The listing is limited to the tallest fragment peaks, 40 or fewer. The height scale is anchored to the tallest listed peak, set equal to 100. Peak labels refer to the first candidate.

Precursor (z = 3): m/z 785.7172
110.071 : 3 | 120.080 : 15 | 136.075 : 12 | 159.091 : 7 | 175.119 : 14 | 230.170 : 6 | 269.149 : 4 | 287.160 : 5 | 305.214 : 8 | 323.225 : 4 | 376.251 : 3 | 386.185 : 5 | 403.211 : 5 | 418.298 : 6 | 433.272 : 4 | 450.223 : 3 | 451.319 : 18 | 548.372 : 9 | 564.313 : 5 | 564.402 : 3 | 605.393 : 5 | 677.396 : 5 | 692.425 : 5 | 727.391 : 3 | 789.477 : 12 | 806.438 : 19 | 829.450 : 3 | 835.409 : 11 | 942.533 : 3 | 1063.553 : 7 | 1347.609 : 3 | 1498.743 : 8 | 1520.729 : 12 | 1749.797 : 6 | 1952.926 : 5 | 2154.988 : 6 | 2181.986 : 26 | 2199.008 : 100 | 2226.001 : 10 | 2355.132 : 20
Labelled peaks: 175.119 is y1 +R; 403.211 is y3 +PM; 727.391 is y6 +PLN; 1498.743 is y12; 1749.797 is y14 +ND(+21.98); 376.251 is b1 +(+304.21)-A; 1952.926 is b14; 386.185 is y3-NH3; 2355.132 is precursor; 120.080 is F immonium; 136.075 is Y immonium; 305.214 is cleaved tag
Proposed sequence: (+304.21)-ATENDIYNFFSPLNPMR plus a sodium ion in place of a proton (+21.982 Da), site not determined (40%) or other (60%)
Measured neutral mass: 2354.130 Da

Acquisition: The sample was prepared from Mus musculus. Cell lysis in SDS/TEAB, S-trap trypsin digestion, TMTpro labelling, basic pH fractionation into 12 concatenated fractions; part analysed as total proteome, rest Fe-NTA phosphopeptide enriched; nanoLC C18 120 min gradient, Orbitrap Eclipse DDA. Experimental condition: material: chondrocytes; extract: total protein (unenriched); fraction: 01. The proteins were cleaved with trypsin.